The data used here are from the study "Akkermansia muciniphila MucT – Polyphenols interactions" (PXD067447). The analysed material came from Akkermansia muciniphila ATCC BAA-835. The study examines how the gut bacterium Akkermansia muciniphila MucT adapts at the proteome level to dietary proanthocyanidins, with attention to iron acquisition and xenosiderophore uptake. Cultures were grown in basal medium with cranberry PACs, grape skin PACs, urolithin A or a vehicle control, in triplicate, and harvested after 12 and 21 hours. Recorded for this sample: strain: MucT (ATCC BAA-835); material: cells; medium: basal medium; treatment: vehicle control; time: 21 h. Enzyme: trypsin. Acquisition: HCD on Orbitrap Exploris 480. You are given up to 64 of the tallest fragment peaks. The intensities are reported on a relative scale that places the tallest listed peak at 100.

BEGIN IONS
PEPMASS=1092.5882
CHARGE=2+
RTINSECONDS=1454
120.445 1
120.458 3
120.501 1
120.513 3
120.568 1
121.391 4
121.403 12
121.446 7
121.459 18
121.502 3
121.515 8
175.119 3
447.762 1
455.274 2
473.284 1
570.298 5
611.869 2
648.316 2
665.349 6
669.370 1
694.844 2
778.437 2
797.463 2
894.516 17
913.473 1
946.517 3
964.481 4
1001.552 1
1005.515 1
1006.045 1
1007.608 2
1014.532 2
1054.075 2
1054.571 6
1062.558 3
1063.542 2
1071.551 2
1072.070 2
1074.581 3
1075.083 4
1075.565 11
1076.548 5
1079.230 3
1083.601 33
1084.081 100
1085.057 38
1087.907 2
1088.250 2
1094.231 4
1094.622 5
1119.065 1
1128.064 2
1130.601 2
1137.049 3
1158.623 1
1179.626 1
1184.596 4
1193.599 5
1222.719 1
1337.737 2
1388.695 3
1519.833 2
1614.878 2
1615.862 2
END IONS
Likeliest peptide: QAVRDVFGKEYLLPAHQGR, 0.90
Formula: C98H154N30O27; Calculated monoisotopic mass: 2183.1600 Da; Bonds covered: 8 of 18; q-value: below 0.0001; Observed mass: 2183.162 Da; Stretches of unproven order: Q1-R4, F7-K9, Y11-L12, P14-G18
What each peak is:
175.12: y1
665.35: y6
778.44: y7
1054.57: y9
1614.88: y14
455.27: b4
570.30: b5
669.37: b6
1001.55: b9
1130.60: b10
1519.83: b13
648.32: y6-NH3
1083.60: prec-H2O 2+
1084.08: prec-NH3 2+